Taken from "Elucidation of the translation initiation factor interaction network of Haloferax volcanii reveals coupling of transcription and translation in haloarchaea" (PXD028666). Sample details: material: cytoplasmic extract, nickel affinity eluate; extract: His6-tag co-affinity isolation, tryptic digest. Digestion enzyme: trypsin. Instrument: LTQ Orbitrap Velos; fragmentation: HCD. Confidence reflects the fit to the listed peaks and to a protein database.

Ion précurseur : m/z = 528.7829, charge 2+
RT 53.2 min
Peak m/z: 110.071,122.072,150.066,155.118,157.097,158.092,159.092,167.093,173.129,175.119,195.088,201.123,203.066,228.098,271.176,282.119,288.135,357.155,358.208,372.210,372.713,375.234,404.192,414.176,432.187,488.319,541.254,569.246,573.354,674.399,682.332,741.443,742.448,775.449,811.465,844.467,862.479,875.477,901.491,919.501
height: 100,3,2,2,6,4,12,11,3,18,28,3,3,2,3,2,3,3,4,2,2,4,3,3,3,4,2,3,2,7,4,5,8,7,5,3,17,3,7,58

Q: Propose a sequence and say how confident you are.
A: HGSTWISLR (confidence 0.99)

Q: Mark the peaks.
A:
110.071  immonium H
158.092  y1-NH3+
159.092  immonium W
167.093  a2+
173.129  IS-CO internal
175.119  y1+
195.088  b2+
201.123  IS internal
271.176  y2-NH3+
282.119  b3+
288.135  TW internal
358.208  y3-NH3+
375.234  y3+
432.187  GSTW internal
488.319  y4+
541.254  a5+
569.246  b5+
674.399  y5+
682.332  b6+
775.449  y6+
844.467  y7-H2O+
862.479  y7+
901.491  y8-H2O+
919.501  y8+

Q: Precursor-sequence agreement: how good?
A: Theory gives m/z 528.7829; the error is then 0.0 ppm.

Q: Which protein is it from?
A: NUDIX domain-containing protein (JK351_12485, A0A8T5C3S2), residues 142 to 150.